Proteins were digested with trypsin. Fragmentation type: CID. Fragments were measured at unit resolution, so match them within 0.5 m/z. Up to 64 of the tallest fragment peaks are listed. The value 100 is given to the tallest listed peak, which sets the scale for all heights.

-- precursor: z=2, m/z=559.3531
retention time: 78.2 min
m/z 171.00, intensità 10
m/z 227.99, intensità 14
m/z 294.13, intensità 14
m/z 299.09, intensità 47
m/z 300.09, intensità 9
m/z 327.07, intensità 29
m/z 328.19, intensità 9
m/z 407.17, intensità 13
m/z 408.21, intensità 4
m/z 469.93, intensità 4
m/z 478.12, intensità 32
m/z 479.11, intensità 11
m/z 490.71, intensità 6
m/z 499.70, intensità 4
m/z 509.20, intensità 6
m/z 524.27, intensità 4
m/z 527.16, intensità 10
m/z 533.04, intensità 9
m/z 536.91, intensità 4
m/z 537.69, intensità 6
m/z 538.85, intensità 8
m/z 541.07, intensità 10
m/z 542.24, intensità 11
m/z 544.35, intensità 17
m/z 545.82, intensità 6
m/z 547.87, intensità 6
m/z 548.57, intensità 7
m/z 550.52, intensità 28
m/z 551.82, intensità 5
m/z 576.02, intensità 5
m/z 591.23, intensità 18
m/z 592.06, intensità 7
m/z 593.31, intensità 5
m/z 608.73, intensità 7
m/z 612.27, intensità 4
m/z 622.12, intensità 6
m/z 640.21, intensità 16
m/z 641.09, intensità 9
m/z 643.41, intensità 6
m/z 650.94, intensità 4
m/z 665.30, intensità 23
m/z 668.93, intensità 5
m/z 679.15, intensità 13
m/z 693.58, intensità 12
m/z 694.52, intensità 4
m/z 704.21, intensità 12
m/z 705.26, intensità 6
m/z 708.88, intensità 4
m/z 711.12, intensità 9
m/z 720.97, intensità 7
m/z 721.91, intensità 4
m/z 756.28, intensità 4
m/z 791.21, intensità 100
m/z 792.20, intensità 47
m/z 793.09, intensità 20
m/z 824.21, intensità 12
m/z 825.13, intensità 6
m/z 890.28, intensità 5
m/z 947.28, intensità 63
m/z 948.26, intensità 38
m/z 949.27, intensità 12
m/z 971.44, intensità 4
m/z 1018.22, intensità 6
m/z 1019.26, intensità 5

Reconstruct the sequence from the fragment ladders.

The neutral mass calculated from the precursor m/z 559.3531 and charge 2+ is 1116.692 Da.

From the C-terminus, the y series, with water plus one proton (19.018) as its origin:
y2 294.13: +275.11 = possibly C(+57.02) + D, or F + K/Q, or K/Q + M(+15.99)
y3 407.17: +113.04 = L/I
y4 478.12: +70.95 = A
y5 591.23: +113.11 = L/I
y6 704.21: +112.98 = L/I
y7 791.21: +87.00 = S
y? 947.28: +156.07 = possibly R, or G + V
MH+ exceeds the last y ion by 170.42, corresponding to possibly A + V, or G + L/I

From a start of one proton (1.007), the b ions read from the N-terminal end:
b2 171.00: +169.99 = possibly A + V, or G + L/I
b3 227.99: +56.99 = G
b4 327.07: +99.08 = V
b6 527.16: +200.09 = possibly A + E, or L/I + S, or T + V
b7 640.21: +113.05 = L/I
b? 971.44: +331.23 = an unresolved gap
Interval from the last b ion to the full peptide (MH+ less H2O): 128.25 = K/Q

Joining the ladders at b 971.44 and y 294.13: 146.86 = F

Combined: <gap 169.99>GVSLLALF(K/Q). These steps give only the mass of each gap. Leu and Ile weigh the same, so both are written L.

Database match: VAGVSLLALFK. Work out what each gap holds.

169.99 = VA (calculated 170.106)
Total: 1116.691 Da calculated, 1116.692 Da from the precursor.

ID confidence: 99%
Explained peaks: 171.00 b2; 227.99 b3; 294.13 y2; 299.09 a4; 327.07 b4; 407.17 y3; 408.21 y3 13C; 478.12 y4; 479.11 y4 13C; 509.20 b6-H2O; 527.16 b6; 550.52 parent-H2O++; 591.23 y5; 592.06 y5 13C; 612.27 a7; 640.21 b7; 704.21 y6; 705.26 y6 13C; 791.21 y7; 792.20 y7 13C; 947.28 y9; 948.26 y9 13C; 971.44 b10